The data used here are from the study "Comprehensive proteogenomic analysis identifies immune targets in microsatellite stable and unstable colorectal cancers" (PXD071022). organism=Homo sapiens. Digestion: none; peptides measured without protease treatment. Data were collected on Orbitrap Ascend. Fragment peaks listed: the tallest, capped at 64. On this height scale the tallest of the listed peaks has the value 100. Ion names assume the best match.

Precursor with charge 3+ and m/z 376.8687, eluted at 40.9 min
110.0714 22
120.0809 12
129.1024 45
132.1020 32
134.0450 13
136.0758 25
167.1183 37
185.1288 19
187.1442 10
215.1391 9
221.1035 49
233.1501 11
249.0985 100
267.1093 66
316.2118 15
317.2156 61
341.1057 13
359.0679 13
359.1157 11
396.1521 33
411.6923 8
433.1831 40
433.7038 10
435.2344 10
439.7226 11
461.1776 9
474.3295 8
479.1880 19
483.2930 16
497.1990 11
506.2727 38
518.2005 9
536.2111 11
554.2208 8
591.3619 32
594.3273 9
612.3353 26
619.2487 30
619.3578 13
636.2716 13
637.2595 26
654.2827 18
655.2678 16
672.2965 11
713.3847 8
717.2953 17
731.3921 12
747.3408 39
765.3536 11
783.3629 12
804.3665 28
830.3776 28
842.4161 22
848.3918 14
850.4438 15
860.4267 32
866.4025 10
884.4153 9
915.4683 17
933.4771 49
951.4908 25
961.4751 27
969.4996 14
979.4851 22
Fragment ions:
| m/z | ion |
|---|---|
| 110.0714 | immonium H |
| 132.1020 | y1 |
| 215.1391 | y2-H2O |
| 233.1501 | y2 |
| 267.1093 | b2 |
| 396.1521 | b3 |
| 439.7226 | b8-H2O^2+ |
| 474.3295 | y4 |
| 479.1880 | b4-H2O |
| 497.1990 | b4 |
| 536.2111 | b5-H2O |
| 554.2208 | b5 |
| 637.2595 | b6-H2O |
| 655.2678 | b6 |
| 765.3536 | b7-H2O |
| 783.3629 | b7 |
| 979.4851 | b9-H2O |
Plausible peptides:
#1 EHETGTKITI | 99%
Mods: none
Molecular formula: C48H81N13O18
Theoretical neutral mass: 1127.5823 Da
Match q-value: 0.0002
Protein's organism: Homo sapiens
Neutral mass: 1127.584 Da
Residues the ladder does not order: E1-H2